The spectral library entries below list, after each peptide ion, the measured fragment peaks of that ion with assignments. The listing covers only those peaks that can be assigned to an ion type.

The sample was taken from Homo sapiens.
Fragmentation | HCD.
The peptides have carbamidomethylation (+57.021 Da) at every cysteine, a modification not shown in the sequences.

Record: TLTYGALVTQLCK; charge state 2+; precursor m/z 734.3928
187.144 = 73.2 [a(2)]
197.128 = 9.6 [b(2)-H2O]
201.124 = 5.2 [internal VT]
215.139 = 52.9 [b(2)]
237.123 = 31.8 [internal TY-CO]
242.150 = 11.4 [internal QL]
265.118 = 5.3 [internal TY]
298.176 = 27.8 [b(3)-H2O]
304.129 = 4.5 [internal TYG-H2O]
307.143 = 24.0 [y(2)]
316.186 = 17.1 [b(3)]
322.140 = 4.8 [internal TYG]
420.227 = 19.4 [y(3)]
461.240 = 5.1 [b(4)-H2O]
548.286 = 4.8 [y(4)]
589.297 = 13.5 [b(6)-H2O]
649.335 = 53.9 [y(5)]
725.386 = 10.4 [precursor-H2O++]
748.402 = 47.5 [y(6)]
861.489 = 46.0 [y(7)]
932.520 = 24.1 [y(8)]
989.546 = 100.0 [y(9)]
1152.609 = 52.3 [y(10)]
1235.637 = 4.5 [y(11)-H2O]
1253.654 = 55.8 [y(11)]
Estimated probability: 0.99

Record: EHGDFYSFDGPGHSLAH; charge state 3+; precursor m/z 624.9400
110.072 = 14.6 [immonium H]
120.081 = 14.4 [immonium F]
136.076 = 6.4 [immonium Y]
156.077 = 33.4 [y(1)]
227.115 = 5.7 [y(2)]
235.108 = 1.4 [internal SF]
249.099 = 23.1 [b(2)-H2O]
263.103 = 3.4 [internal DF]
267.110 = 24.9 [b(2)]
282.648 = 2.9 [y(5)++]
306.120 = 3.3 [b(3)-H2O]
320.125 = 5.4 [internal GDF]
324.130 = 3.3 [b(3)]
340.199 = 1.4 [y(3)]
350.136 = 4.2 [internal SFD]
359.686 = 12.9 [y(7)++]
379.190 = 1.4 [y(8)-H2O++]
388.197 = 47.4 [y(8)++]
421.147 = 7.9 [b(4)-H2O]
427.233 = 6.0 [y(4)]
439.159 = 3.1 [b(4)]
445.711 = 9.1 [y(9)++]
519.244 = 5.5 [y(10)++]
562.762 = 6.2 [y(11)++]
564.291 = 3.9 [y(5)]
568.219 = 7.3 [b(5)-H2O]
581.924 = 9.8 [y(16)+++]
586.221 = 4.9 [b(5)]
618.935 = 100.0 [precursor-H2O+++]
621.315 = 4.5 [y(6)]
644.292 = 8.4 [y(12)++]
717.826 = 6.7 [y(13)++]
718.358 = 11.9 [y(7)]
731.281 = 5.2 [b(6)-H2O]
749.291 = 7.0 [b(6)]
775.388 = 14.6 [y(8)]
794.850 = 3.9 [y(15)-H2O++]
803.852 = 29.1 [y(15)++]
814.851 = 4.3 [b(15)-H2O++]
818.310 = 6.7 [b(7)-H2O]
836.326 = 7.3 [b(7)]
850.363 = 6.9 [b(16)-H2O++]
859.367 = 11.0 [b(16)++]
890.415 = 9.7 [y(9)]
1037.490 = 3.7 [y(10)]
1080.408 = 7.2 [b(9)-H2O]
1098.421 = 8.2 [b(9)]
1124.525 = 4.4 [y(11)]
Estimated probability: 0.99

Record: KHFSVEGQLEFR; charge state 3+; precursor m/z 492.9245
110.072 = 21.9 [immonium H]
120.081 = 30.4 [immonium F]
158.092 = 9.1 [y(1)-NH3]
159.113 = 12.3 [internal SV-CO]
169.061 = 10.9 [internal EG-H2O]
175.119 = 32.3 [y(1)]
186.088 = 18.4 [internal GQ]
187.071 = 4.3 [internal EG]
187.107 = 5.9 [internal SV]
215.139 = 5.5 [internal LE-CO]
243.134 = 5.9 [internal LE]
257.139 = 5.4 [internal HF-CO]
266.161 = 15.8 [b(2)]
285.134 = 12.9 [internal HF]
305.160 = 10.6 [y(2)-NH3]
322.187 = 84.3 [y(2)]
337.684 = 11.7 [y(5)-H2O++]
364.691 = 7.6 [b(6)++]
372.168 = 4.9 [internal HFS]
395.220 = 8.3 [b(3)-H2O]
413.231 = 12.1 [b(3)]
433.218 = 14.8 [y(3)-H2O]
451.230 = 76.3 [y(3)]
457.229 = 5.5 [b(8)++]
471.237 = 6.7 [internal HFSV]
482.254 = 9.0 [b(4)-H2O]
500.263 = 10.8 [b(4)]
547.285 = 4.7 [y(4)-NH3]
564.314 = 100.0 [y(4)]
571.332 = 4.9 [a(5)]
581.320 = 13.1 [b(5)-H2O]
599.331 = 18.4 [b(5)]
675.347 = 18.8 [y(5)-NH3]
710.361 = 6.2 [b(6)-H2O]
728.372 = 12.3 [b(6)]
732.368 = 27.0 [y(6)-NH3]
749.395 = 54.2 [y(6)]
785.395 = 11.9 [b(7)]
860.428 = 10.1 [y(7)-H2O]
861.415 = 10.1 [y(7)-NH3]
878.433 = 20.8 [y(7)]
895.435 = 4.4 [b(8)-H2O]
913.451 = 13.8 [b(8)]
Estimated probability: 0.99

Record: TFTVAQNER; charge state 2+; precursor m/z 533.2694
120.081 = 10.3 [immonium F]
173.128 = 10.8 [internal TV-CO]
175.119 = 6.5 [y(1)]
183.113 = 3.1 [internal TV-H2O]
201.123 = 5.8 [internal TV]
221.128 = 94.8 [a(2)]
231.113 = 1.5 [b(2)-H2O]
249.123 = 29.5 [b(2)]
304.162 = 2.9 [y(2)]
332.160 = 16.1 [b(3)-H2O]
350.170 = 9.1 [b(3)]
358.688 = 1.5 [y(6)++]
400.206 = 3.8 [y(7)-H2O++]
401.178 = 2.0 [y(3)-NH3]
418.203 = 6.2 [y(3)]
431.229 = 4.9 [b(4)-H2O]
473.739 = 5.4 [y(8)-H2O++]
502.261 = 1.4 [b(5)-H2O]
524.263 = 6.1 [precursor-H2O++]
528.255 = 2.0 [y(4)-H2O]
529.236 = 2.6 [y(4)-NH3]
546.262 = 17.0 [y(4)]
600.276 = 1.8 [y(5)-NH3]
617.299 = 83.4 [y(5)]
716.367 = 37.8 [y(6)]
799.411 = 2.9 [y(7)-H2O]
817.414 = 100.0 [y(7)]
Estimated probability: 0.99